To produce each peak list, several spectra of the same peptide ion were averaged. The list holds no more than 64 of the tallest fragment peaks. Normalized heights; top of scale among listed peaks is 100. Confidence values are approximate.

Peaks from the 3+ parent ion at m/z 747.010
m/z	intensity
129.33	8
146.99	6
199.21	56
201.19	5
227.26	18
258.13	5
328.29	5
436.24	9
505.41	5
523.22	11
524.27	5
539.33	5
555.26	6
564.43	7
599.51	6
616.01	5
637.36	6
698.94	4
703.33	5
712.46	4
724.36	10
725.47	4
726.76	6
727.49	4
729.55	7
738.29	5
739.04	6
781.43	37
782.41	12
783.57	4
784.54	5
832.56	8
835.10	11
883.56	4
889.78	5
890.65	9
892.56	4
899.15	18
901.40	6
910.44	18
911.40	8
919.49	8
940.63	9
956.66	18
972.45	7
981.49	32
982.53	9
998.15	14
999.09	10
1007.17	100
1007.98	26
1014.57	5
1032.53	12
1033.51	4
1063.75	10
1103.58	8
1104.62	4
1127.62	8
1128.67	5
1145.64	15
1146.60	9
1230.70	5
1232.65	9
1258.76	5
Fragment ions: 436.24 [y3]; 523.22 [y4]; 637.36 [y5]; 724.36 [y6]; 781.43 [y7]; 910.44 [y8]; 981.49 [y9]; 784.54 [y14++]; 835.10 [y15++]; 899.15 [y16++]; 956.66 [y17++]; 1007.17 [y18++]; 1063.75 [y19++]; 227.26 [b2]; 328.29 [b3]; 1145.64 [b10]; 1258.76 [b11]; 258.13 [y2-H2O]; 998.15 [y18-H2O++]; 1127.62 [b10-H2O]; 564.43 [b10-H2O++]; 199.21 [a2]; 524.27 [y4 13C]; 725.47 [y6 13C]; 782.41 [y7 13C]; 911.40 [y8 13C]; 1128.67 [b10-H2O 13C]; 1146.60 [b10 13C]
First choice: IITDQTDRDSIAEGSNSC(+57.02)EK (firm)
Mods: carbamidomethylation on C18; Molecular formula: C88H147N27O39S; Monoisotopic mass: 2238.0070 Da; Matched intensity: 66%; Cleavages seen: 14 of 19; Order not shown by the fragments: D7-S10, C18-K20

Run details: Sample: Zea mays. Peptide fragmentation: HCD. Expect fragment mass errors of up to 0.5 m/z.